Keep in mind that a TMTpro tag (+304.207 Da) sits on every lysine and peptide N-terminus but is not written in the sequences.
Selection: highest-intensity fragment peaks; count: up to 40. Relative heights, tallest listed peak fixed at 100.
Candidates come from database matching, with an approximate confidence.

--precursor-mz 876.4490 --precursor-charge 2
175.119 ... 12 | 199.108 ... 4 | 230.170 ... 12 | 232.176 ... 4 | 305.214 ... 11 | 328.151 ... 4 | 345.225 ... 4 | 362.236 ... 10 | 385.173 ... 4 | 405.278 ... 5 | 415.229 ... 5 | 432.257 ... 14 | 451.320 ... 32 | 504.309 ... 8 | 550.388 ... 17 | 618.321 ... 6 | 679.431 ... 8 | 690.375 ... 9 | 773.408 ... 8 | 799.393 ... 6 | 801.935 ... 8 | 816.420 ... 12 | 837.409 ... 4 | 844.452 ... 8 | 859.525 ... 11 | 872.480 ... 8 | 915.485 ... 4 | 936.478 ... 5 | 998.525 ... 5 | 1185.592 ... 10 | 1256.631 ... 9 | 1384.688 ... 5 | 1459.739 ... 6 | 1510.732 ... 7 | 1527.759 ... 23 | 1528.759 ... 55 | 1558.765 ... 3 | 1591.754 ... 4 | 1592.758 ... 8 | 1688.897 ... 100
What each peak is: y1 at 175.119; y3 at 345.225; y4 at 432.257; y6 at 618.321; y8 at 816.420; y9 at 915.485; b1 at 362.236; b3 at 504.309; b5 at 690.375; b6 at 837.409; b7 at 936.478; y4-17 at 415.229; y8-17 at 799.393; y10-64 at 998.525; b6-64 at 773.408; b7-64 at 872.480; a2 at 405.278; precursor-64(2+) at 844.452; internal PTGE at 385.173; whole tag at 305.214
Top hit: GAAGEM[Oxidation]VPTGESGLR
Reliability: near certain
PTMs: oxidation on M6 | Formula: C66[13C]7H123N19[15N]2O26S | Monoisotopic mass: 1750.8844 Da | Protein match: Transmembrane protein 40 (Tmem40, Q4FJU9) | Protein's organism: Mus musculus | Neutral mass: 1750.883 Da | Order not shown by the fragments: G4-E5, P8-T9, G10-E11, G13-L14

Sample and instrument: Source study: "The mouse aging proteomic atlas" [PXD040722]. Taxon: Mus musculus. Conditions of this sample: strain: C57BL/6J; genotype: wild type; mixed in run: ages 6, 15, 24 and 30 months. For digestion, trypsin was used. Measurements were performed with Orbitrap Fusion Lumos as the instrument.